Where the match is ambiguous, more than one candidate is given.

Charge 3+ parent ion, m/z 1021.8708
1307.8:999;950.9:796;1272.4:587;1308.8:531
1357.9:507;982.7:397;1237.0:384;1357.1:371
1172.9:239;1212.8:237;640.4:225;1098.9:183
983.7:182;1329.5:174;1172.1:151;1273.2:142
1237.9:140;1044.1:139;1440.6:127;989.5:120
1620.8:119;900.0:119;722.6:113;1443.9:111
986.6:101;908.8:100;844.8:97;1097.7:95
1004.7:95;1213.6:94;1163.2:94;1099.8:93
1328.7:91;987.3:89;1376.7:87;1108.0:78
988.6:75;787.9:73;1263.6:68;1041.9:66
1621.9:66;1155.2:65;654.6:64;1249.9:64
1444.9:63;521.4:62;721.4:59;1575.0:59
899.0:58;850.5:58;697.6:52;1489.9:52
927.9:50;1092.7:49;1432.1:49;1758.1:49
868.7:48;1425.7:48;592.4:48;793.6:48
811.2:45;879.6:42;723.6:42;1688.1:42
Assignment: VDK[+8.0142]GLAEEQNGVQLMK[+8.0142]PIDNLDNLLDR[+10.0083]
Probability: 0.99
Mods: a heavy SILAC label on K3, a heavy SILAC label on K16 and a heavy SILAC label on R27
Precursor error: -0.4 ppm
Explained intensity: 75%
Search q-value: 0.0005
Protein: Fructose-bisphosphate aldolase class 1 (fda, A6QK93)
Measured neutral mass: 3062.591 Da
Annotated peaks: 521.4 b5, 592.4 b6, 640.4 y5, 654.6 y11(2+), 721.4 b7, 722.6 y12(2+), 787.9 y13(2+), 811.2 b15(2+), 844.8 y14(2+), 868.7 y7, 908.8 y15(2+), 927.9 b17(2+), 950.9 y25(3+), 982.7 y8, 983.7 y8 iso1, 986.6 y17(2+), 1041.9 b19(2+), 1044.1 y18(2+), 1092.7 b10, 1097.7 y9, 1098.9 b20(2+) or y19-18(2+), 1108.0 y19(2+), 1155.2 b21(2+), 1163.2 y20-18(2+), 1172.1 y20(2+), 1212.8 b22(2+), 1237.0 y21(2+), 1272.4 y22(2+), 1307.8 y11, 1308.8 y11 iso1, 1328.7 y23(2+), 1357.1 y24(2+), 1376.7 b13, 1440.6 b26(2+), 1443.9 y12, 1444.9 y12 iso1, 1489.9 b14, 1575.0 y13, 1620.8 b15, 1621.9 b15 iso1, 1688.1 y14

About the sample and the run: Source species: Staphylococcus aureus subsp. aureus str. Newman. Sample details: strain: Newman; material: cells; medium: chemically defined medium without methionine; treatment: methionine addition after methionine deprivation; dose: 10 mM methionine. The peptides come from proteins digested with trypsin. Low-resolution MS/MS; allow 0.5 m/z on fragment masses.